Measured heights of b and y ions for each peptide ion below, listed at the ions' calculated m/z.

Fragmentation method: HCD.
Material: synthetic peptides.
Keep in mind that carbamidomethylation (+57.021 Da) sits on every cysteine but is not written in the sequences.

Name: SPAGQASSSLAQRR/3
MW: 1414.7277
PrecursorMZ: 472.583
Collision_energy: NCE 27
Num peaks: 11
185.0921 13 b2
256.1292 7 b3
313.1506 2 b4
441.2092 1 b5
452.7516 6 y8(2+)
488.2701 17 y9(2+)
552.2994 11 y10(2+)
580.8102 68 y11(2+)
616.3287 100 y12(2+)
621.3153 2 b13(2+)
664.8551 7 y13(2+)

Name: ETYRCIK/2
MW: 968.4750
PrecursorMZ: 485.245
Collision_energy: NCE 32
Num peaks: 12
147.1128 100 y1
231.0975 12 b2
260.1969 21 y2
370.1996 24 y5(2+)
420.2275 12 y3
420.7234 63 y6(2+)
550.2620 10 b4
576.3286 11 y4
710.2927 66 b5
739.3920 76 y5
823.3767 61 b6
840.4396 37 y6

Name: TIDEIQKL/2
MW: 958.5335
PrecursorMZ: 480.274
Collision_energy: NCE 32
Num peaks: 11
132.1019 10 y1
215.1390 41 b2
260.1969 61 y2
330.1660 19 b3
388.2554 25 y3
429.7502 2 y7(2+)
459.2086 13 b4
501.3395 16 y4
630.3821 16 y5
745.4091 100 y6
858.4931 6 y7

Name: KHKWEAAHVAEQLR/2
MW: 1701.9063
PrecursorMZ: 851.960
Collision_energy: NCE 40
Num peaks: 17
175.1190 62 y1
266.1612 100 b2
288.2030 7 y2
416.2616 34 y3
426.7379 7 y7(2+)
497.7751 7 y9(2+)
545.3042 9 y4
616.3413 40 y5
715.4097 40 y6
719.3835 7 y12(2+)
851.4523 14 b7
852.4686 67 y7
923.5057 31 y8
994.5428 64 y9
1123.5854 64 y10
1309.6648 100 y11
1437.7598 40 y12

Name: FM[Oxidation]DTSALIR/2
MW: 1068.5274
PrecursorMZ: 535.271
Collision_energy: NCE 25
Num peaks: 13
175.1190 12 y1
288.2030 8 y2
295.1111 48 b2
401.2871 8 y3
410.1380 15 b3
461.7368 28 y8(2+)
472.3242 11 y4
511.1857 6 b4
559.3562 24 y5
660.4039 22 y6
775.4308 100 y7
782.3389 1 b7
922.4662 9 y8

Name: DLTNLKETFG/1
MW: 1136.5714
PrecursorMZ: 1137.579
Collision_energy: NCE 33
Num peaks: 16
223.1077 8 y2
229.1183 67 b2
324.1554 5 y3
330.1660 46 b3
444.2089 86 b4
453.1980 2 y4
557.2930 100 b5
581.2930 73 y5
685.3879 7 b6
694.3770 16 y6
808.4199 6 y7
814.4305 84 b7
909.4677 4 y8
915.4782 31 b8
1022.5517 3 y9
1062.5466 9 b9

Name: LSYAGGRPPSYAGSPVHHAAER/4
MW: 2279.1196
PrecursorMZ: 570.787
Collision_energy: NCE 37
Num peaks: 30
175.1190 28 y1
201.1234 29 b2
292.1510 28 y5(2+)
360.6805 56 y6(2+)
364.1867 3 b3
375.1987 12 y3
410.2146 2 y7(2+)
446.2358 49 y4
458.7410 32 y8(2+)
492.2453 3 b5
502.2570 10 y9(2+)
525.9269 6 y15(3+)
530.7678 7 y10(2+)
566.2863 11 y11(2+)
583.2947 100 y5
596.9678 2 y17(3+)
615.9750 38 y18(3+)
639.6540 41 y19(3+)
694.0084 12 y20(3+)
720.3536 60 y6
723.0191 15 y21(3+)
739.8604 6 y14(2+)
788.3868 21 y15(2+)
819.4220 17 y7
916.4748 43 y8
923.4588 18 y18(2+)
958.9774 30 y19(2+)
1003.5068 7 y9
1060.5283 12 y10
1131.5654 3 y11